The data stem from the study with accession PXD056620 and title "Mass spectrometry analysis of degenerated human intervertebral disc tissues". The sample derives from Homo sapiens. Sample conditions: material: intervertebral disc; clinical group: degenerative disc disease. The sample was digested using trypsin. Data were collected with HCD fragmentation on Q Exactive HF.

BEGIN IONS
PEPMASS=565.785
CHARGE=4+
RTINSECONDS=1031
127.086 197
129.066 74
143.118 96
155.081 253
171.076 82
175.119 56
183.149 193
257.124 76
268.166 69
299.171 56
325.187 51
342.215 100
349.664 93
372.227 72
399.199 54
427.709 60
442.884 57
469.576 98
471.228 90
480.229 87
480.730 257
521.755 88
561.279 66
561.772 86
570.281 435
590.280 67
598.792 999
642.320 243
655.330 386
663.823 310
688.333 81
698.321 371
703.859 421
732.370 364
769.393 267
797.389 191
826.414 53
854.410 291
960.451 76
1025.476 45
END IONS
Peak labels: 175.12 -> y(1) | 521.76 -> y(10)^2+ | 570.28 -> y(11)^2+ | 598.79 -> y(12)^2+ | 655.33 -> y(13)^2+ | 703.86 -> y(14)^2+ | 469.58 -> y(14)^3+ | 732.37 -> y(15)^2+ | 129.07 -> b(2) | 471.23 -> b(5) | 698.32 -> b(8) | 349.66 -> b(8)^2+ | 797.39 -> b(9) | 399.20 -> b(9)^2+ | 854.41 -> b(10) | 427.71 -> b(10)^2+ | 257.12 -> y(5)-NH3^2+ | 1025.48 -> y(10)-NH3 | 561.77 -> y(11)-NH3^2+ | 590.28 -> y(12)-NH3^2+ | 769.39 -> a(9) | 826.41 -> a(10) | 127.09 -> int(GP-CO) | 155.08 -> int(GP) | 171.08 -> int(P[Oxidation]G) | 268.17 -> int(GPI) | 325.19 -> int(GPIG)
Sequence: GARGEP[Oxidation]GGVGPIGPP[Oxidation]GERGAP[Oxidation]GNR
Match confidence: tentative, 40%
Close rivals: something unlisted - tentative, 60%
Measured neutral mass: 2259.111 Da